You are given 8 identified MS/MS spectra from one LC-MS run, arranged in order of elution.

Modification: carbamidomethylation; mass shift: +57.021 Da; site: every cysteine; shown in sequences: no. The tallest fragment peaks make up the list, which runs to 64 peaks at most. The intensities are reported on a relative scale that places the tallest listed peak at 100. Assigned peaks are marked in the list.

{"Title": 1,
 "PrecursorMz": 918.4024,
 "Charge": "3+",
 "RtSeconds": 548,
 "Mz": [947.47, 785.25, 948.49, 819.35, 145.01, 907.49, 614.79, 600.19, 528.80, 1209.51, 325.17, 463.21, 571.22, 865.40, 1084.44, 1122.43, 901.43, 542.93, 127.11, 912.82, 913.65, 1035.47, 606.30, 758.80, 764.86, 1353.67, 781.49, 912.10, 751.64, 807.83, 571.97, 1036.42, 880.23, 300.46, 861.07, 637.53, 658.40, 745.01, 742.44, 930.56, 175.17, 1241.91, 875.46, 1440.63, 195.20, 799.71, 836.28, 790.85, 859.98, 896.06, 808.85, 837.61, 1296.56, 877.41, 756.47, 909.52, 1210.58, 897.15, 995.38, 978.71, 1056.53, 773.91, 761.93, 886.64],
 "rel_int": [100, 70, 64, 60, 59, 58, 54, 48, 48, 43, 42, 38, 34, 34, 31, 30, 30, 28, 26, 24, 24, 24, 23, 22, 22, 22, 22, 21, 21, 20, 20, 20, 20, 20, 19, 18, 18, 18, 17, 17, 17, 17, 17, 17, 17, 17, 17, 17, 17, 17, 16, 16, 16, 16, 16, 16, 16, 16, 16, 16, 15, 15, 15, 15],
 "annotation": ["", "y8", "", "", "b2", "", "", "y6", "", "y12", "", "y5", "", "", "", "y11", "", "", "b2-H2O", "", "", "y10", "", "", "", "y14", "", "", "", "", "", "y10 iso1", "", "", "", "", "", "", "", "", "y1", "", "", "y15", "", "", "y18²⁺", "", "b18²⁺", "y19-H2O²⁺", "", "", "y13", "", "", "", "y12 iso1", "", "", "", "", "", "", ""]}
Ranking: {"SGQSSRGERHGSSSGSSSSYGQHGSGSR": "99%"}

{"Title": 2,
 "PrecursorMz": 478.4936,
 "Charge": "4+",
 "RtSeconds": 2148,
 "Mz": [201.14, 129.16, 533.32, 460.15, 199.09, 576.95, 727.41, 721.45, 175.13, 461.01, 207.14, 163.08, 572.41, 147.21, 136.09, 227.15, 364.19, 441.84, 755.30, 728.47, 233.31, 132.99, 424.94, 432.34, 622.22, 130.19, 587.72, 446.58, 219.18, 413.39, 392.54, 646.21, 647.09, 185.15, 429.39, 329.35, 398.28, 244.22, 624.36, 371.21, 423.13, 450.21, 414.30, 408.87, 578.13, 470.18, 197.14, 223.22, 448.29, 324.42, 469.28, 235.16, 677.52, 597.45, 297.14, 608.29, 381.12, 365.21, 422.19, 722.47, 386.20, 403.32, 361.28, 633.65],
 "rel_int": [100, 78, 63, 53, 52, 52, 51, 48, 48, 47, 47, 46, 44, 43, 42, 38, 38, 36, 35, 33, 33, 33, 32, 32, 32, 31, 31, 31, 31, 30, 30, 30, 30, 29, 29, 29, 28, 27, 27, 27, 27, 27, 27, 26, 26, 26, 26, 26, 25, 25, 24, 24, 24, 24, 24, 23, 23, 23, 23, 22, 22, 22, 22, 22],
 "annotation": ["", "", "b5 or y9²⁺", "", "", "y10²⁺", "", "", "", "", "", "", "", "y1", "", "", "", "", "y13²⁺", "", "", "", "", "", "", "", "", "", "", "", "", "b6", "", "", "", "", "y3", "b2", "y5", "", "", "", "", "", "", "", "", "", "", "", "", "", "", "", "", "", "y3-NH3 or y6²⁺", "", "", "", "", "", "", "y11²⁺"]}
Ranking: {"KDSAMLLSGCSHLLHNK": "99%"}

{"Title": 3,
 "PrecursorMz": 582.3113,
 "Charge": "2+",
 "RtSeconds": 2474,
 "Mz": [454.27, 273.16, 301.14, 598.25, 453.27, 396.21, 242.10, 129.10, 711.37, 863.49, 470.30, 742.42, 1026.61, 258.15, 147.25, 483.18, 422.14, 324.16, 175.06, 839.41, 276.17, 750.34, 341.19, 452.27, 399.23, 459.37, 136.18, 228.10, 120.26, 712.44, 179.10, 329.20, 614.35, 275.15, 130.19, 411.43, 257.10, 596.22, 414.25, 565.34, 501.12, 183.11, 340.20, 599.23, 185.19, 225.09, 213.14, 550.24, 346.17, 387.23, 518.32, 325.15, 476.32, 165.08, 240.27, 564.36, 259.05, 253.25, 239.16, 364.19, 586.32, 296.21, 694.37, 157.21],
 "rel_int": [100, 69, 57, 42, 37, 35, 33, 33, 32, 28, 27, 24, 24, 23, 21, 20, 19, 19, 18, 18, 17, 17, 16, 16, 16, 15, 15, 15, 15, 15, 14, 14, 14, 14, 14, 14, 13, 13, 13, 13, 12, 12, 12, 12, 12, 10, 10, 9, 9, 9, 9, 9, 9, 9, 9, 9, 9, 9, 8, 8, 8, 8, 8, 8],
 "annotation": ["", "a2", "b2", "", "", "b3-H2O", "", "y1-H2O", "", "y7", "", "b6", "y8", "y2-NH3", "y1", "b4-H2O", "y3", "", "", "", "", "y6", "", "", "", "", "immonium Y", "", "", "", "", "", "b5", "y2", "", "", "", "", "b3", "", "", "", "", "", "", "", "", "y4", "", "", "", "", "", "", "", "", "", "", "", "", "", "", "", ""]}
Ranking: {"HYLSLQFQK": "99%"}

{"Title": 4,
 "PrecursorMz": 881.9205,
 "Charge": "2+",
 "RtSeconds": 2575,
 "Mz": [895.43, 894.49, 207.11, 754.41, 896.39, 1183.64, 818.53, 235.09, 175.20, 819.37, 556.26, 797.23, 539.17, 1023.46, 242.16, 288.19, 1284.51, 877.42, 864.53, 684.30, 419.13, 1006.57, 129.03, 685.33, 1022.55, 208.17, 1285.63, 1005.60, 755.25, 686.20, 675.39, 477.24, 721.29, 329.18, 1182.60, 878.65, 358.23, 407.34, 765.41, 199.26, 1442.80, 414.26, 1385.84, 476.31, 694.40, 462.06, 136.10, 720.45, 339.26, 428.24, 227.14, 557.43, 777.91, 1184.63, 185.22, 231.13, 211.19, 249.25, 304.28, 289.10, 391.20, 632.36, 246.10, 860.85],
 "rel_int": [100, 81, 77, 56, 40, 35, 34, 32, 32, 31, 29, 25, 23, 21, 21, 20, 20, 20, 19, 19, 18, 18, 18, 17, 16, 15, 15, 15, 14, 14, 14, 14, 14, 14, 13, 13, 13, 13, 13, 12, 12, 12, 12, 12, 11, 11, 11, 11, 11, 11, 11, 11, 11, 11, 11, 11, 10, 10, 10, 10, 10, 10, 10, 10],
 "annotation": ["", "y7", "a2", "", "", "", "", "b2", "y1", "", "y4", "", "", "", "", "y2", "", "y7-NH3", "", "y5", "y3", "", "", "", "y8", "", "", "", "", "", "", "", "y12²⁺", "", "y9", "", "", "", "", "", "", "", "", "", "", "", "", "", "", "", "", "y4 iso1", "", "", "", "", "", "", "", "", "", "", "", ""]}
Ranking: {"SFSGTTCQPIQHMLR": "99%"}

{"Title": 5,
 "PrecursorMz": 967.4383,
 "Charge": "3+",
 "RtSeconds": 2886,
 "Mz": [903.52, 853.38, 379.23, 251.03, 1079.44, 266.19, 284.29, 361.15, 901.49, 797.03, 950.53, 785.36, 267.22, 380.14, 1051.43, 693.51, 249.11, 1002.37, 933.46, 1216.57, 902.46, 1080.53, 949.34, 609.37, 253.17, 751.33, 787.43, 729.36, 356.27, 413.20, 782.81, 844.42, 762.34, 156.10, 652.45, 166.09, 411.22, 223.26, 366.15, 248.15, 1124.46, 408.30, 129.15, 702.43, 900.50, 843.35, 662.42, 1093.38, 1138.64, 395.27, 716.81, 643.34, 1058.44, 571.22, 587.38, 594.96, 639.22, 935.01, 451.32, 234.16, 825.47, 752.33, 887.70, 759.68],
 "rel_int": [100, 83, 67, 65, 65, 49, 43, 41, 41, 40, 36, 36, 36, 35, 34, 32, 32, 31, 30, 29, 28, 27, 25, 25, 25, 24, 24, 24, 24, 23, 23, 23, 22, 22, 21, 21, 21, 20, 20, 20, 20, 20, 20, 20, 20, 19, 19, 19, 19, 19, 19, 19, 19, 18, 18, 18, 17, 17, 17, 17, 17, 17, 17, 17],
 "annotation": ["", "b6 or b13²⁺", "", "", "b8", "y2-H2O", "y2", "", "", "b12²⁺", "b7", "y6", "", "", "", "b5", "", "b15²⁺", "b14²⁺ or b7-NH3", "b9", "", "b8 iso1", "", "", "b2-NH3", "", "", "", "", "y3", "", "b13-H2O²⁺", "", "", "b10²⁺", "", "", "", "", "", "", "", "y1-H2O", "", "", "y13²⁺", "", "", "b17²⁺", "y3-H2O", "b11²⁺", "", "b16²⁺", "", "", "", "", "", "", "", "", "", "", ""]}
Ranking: {"LREFFCPEHSECICHICLVEHK": "99%"}

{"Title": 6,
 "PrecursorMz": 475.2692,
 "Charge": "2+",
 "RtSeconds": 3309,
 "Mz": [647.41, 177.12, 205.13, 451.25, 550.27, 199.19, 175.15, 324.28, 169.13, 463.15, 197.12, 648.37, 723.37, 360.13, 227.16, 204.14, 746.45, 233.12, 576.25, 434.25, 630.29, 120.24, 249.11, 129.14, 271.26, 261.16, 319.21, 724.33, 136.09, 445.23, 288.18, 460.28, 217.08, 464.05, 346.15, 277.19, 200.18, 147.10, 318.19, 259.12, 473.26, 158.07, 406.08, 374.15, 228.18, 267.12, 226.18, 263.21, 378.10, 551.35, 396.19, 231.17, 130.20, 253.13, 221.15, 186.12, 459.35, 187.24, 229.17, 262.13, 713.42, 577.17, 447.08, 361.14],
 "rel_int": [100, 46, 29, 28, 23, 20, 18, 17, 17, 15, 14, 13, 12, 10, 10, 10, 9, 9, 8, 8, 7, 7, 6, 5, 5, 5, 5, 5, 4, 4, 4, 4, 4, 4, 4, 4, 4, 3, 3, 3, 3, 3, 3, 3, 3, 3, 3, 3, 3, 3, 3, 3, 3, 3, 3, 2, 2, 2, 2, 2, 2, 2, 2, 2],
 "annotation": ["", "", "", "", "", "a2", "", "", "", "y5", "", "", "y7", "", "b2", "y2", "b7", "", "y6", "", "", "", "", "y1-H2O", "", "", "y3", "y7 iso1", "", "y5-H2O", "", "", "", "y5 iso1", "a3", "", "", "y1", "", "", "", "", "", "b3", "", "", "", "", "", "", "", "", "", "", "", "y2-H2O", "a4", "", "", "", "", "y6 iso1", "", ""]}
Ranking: {"LLFLGSDGK": "99%"}

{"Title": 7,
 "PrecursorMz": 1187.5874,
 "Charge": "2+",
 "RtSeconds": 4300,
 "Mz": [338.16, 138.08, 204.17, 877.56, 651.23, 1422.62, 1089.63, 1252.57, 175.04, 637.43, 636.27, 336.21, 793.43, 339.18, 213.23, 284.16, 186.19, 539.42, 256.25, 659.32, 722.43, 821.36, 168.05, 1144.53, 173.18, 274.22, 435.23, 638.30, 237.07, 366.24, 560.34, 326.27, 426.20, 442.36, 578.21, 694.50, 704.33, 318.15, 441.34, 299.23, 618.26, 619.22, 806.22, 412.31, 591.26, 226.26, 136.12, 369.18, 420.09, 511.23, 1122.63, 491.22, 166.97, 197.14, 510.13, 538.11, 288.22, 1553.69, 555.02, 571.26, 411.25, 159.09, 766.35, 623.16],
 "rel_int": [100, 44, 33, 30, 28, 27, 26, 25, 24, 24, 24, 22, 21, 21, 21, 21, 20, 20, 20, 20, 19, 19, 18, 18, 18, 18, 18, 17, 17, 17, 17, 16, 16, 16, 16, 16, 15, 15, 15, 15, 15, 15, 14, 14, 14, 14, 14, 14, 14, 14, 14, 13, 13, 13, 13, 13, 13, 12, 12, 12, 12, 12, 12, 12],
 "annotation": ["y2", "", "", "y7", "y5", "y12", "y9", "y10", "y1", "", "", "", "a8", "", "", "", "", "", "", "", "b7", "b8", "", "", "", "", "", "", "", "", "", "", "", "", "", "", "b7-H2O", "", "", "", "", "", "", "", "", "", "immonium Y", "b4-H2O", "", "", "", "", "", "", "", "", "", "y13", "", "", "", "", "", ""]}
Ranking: {"LGTDPTHVMGLYPDLLPTDYR": "99%"}

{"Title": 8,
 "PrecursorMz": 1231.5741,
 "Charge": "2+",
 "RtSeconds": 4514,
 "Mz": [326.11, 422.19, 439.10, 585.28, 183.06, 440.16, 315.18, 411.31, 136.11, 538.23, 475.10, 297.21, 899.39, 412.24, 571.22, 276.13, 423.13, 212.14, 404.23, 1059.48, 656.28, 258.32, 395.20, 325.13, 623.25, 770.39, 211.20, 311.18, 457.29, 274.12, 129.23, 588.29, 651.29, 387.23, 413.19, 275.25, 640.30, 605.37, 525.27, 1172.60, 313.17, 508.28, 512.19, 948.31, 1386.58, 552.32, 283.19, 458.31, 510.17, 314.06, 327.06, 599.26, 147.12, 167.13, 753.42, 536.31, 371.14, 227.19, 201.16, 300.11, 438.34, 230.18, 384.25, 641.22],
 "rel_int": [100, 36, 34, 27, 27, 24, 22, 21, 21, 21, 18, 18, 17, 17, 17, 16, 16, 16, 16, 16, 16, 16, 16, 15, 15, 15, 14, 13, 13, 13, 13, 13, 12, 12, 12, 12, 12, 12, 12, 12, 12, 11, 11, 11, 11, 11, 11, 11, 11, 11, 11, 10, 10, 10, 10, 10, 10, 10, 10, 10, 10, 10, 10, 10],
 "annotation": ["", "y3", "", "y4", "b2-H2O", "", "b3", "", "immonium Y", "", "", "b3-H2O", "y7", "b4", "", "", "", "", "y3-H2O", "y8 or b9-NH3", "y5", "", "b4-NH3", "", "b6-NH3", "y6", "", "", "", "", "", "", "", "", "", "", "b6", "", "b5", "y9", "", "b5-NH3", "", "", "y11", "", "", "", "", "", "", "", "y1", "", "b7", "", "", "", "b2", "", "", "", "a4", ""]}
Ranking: {"LSNPLDICYDVLCENAYFQK": "99%"}

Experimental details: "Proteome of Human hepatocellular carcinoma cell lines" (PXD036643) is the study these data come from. The origin of the sample is Homo sapiens. Proteomic profiling of nine commonly used hepatocellular carcinoma cell lines, with each cell line's digest fractionated by high-pH reversed-phase chromatography into six fractions and analysed by data-dependent LC-MS/MS. The aim is a proteome overview of the cell lines and a spectral library for DIA quantification. The runs here are the six fractions of one replicate of the HCCLM3 cell line. Recorded for this sample: run type: fraction series; strain: HCCLM3; material: cultured cells; health: hepatocellular carcinoma; medium: DMEM with 10% fetal bovine serum; extract: whole-cell lysate tryptic peptides, high-pH reversed-phase fractionated; fraction: 6. The sample was digested using trypsin. Fragmentation by HCD; spectra measured on Q Exactive HF. Fragment m/z values are accurate only to about 0.5.